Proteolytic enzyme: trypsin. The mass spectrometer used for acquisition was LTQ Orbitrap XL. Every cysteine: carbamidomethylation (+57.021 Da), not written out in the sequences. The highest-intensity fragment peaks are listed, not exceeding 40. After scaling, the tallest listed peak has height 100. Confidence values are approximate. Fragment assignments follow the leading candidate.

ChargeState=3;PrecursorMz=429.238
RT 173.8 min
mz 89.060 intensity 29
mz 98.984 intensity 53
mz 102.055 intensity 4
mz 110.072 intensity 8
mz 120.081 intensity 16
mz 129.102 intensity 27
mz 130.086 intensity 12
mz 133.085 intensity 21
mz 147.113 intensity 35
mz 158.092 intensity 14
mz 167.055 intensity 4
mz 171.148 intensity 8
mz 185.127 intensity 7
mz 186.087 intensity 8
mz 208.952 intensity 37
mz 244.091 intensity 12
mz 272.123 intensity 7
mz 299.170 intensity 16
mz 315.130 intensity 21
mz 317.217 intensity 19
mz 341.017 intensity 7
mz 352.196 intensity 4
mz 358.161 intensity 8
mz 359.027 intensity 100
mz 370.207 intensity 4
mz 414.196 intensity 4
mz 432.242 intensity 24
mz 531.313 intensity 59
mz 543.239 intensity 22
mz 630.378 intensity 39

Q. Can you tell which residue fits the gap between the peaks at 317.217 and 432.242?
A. The gap comes to 115.025. The residue that fits is aspartate (D), residue mass 115.027.

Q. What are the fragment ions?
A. 147.113 = y_1 +K | 317.217 = y_3 +GI | 432.242 = y_4 +D | 531.313 = y_5 +V | 630.378 = y_6 +V | 186.087 = b_2 +NA | 299.170 = b_3 +L | 414.196 = b_4 +D | 543.239 = b_5 +E | 129.102 = y_1-H2O | 130.086 = y_1-NH3 | 158.092 = a_2 | 185.127 = internal AL | 272.123 = internal VDG | 358.161 = internal LDE | 102.055 = immonium E

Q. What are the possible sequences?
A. NALDEIVVDGIK 99%

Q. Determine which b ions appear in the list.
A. b2, b3, b4 and b5.